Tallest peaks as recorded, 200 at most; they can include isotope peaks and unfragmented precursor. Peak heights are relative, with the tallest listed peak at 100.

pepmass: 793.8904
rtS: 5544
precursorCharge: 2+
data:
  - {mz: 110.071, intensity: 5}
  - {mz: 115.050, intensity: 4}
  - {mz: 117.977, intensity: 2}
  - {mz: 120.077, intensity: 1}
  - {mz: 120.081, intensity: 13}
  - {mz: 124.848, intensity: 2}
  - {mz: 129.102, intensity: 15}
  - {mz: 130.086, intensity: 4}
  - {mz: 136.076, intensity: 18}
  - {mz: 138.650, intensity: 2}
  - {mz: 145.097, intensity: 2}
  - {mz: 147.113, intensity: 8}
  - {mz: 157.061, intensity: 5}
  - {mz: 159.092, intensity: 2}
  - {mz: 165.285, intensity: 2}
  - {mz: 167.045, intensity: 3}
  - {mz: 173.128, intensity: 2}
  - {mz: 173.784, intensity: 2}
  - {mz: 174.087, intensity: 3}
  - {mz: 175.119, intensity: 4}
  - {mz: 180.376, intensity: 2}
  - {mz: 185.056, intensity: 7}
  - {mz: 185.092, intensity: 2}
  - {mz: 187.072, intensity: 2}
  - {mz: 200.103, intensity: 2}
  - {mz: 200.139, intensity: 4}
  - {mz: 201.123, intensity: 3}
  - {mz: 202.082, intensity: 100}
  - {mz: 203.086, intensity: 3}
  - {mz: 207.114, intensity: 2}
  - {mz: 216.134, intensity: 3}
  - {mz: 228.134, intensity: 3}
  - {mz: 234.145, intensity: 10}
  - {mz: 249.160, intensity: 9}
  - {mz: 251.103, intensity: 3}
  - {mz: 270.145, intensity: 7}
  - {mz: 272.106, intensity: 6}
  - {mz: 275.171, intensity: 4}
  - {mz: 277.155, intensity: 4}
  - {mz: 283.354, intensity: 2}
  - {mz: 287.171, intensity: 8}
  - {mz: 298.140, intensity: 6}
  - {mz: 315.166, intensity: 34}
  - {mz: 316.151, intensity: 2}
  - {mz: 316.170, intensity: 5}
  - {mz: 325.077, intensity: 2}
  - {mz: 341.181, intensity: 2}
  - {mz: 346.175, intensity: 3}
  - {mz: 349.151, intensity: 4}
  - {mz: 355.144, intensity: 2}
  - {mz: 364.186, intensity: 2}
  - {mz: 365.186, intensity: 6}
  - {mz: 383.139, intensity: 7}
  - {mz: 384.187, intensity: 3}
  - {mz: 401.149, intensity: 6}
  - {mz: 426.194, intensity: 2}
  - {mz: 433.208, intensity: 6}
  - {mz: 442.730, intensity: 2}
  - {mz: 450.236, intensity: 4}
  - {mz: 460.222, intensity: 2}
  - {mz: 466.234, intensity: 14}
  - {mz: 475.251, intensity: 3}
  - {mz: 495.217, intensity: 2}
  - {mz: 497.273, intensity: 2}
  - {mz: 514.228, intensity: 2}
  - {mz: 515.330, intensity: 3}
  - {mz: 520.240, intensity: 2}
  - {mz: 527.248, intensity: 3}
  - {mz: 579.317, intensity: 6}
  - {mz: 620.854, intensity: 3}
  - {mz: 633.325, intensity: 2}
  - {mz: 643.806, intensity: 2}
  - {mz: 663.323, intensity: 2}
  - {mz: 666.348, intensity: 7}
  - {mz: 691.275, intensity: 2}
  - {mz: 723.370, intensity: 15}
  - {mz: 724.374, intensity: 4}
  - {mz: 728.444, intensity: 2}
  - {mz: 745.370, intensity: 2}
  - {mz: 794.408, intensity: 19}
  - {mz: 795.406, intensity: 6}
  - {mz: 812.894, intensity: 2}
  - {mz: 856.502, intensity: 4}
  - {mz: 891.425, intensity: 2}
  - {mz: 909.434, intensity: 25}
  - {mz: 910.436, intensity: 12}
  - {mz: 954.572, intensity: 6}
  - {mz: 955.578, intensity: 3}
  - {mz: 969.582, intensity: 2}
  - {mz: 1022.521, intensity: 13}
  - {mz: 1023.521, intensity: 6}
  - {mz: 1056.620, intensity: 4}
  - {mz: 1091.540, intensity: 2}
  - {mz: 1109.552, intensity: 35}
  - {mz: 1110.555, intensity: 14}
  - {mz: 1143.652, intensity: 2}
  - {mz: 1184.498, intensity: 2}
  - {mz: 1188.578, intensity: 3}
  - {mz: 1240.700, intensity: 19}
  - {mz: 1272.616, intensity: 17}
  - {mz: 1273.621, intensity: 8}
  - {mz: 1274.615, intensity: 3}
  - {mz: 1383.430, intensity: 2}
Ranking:
1. SNLYSLDAGSLTMSK: confident
Modified residues: none
Elemental formula: C67H111N17O25S
Theoretical neutral mass: 1585.7658 Da
Precursor mass error: +0.3 ppm
Share of listed intensity explained: 68%
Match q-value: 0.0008
Neutral mass: 1585.766 Da
Termini: one end was not made by the enzyme
Order taken from the database: S1-N2, D7-A8
Assigned peaks: 202.082 -> b2+, 1109.552 -> y11+, 315.166 -> b3+, 909.434 -> y9+, 136.076 -> Y immonium, 1272.616 -> y12+, 723.370 -> y7+, 129.102 -> y1-H2O+, 466.234 -> y4+, 1110.555 -> y11+ M+1, 1022.521 -> y10+, 910.436 -> y9+ M+1, 234.145 -> y2+, 249.160 -> internal LY-CO, 1273.621 -> y12+ M+1, 287.171 -> a3+, 147.113 -> y1+, 185.056 -> b2-NH3+, 666.348 -> y6+, 433.208 -> internal SLTM, 365.186 -> y3+, 579.317 -> y5+, 1023.521 -> y10+ M+1, 298.140 -> b3-NH3+, 316.170 -> b3+ M+1, 277.155 -> internal LY, 724.374 -> y7+ M+1, 130.086 -> y1-NH3+, 200.139 -> internal NL-CO, 201.123 -> internal SL, 346.175 -> internal LYS-H2O, 1274.615 -> y12+ M+2, 203.086 -> b2+ M+1, 174.087 -> a2+, 228.134 -> internal NL, 251.103 -> internal YS, 216.134 -> y2-H2O+, 460.222 -> b4-H2O+, 891.425 -> y9-H2O+, 316.151 -> internal SLD, 1091.540 -> y11-H2O+, 173.128 -> internal SL-CO, 364.186 -> internal LYS, 187.072 -> internal DA

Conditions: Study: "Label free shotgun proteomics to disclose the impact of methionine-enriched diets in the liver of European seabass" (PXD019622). Species: Dicentrarchus labrax. The sample: material: liver; time: 85 days of feeding. Proteins were proteolysed with trypsin. The instrument was Q Exactive.